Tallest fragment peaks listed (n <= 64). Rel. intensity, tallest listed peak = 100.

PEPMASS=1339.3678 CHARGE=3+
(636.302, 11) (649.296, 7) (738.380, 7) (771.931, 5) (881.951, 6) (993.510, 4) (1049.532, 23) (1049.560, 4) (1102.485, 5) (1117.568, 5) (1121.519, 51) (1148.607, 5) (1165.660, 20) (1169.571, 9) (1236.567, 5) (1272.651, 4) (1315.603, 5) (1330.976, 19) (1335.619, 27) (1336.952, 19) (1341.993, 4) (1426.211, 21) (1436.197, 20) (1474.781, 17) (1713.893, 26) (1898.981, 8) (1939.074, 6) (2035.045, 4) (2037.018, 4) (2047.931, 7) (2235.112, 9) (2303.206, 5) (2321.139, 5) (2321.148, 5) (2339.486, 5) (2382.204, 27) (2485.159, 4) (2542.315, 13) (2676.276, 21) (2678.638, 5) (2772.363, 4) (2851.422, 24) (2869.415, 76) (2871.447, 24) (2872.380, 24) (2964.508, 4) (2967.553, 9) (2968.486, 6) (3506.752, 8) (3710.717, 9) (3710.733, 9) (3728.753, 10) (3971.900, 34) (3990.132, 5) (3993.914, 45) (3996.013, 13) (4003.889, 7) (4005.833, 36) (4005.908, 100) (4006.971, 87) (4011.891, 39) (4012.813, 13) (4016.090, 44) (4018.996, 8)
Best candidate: AQLGLAQLQEIPADSVPLDASGQPAAPSAAVPSSTQLNFR, probability 60%
Observed mass: 4015.082 Da
Matched peaks: y20^2 = 993.51, y9 = 1049.53, y10 = 1148.61, b11 = 1165.66, y29^2 = 1426.21, y14 = 1474.78, y17 = 1713.89, y19 = 1898.98, b23 = 2303.21, y24 = 2382.20, b26 = 2542.32, y29 = 2851.42, y30 = 2964.51, b31 = 2967.55, p = 4016.09

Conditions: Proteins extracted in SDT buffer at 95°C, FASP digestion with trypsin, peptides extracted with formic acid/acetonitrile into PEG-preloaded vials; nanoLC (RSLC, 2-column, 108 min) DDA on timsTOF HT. The peptides come from proteins digested with trypsin. Mass spectrometer: timsTOF HT.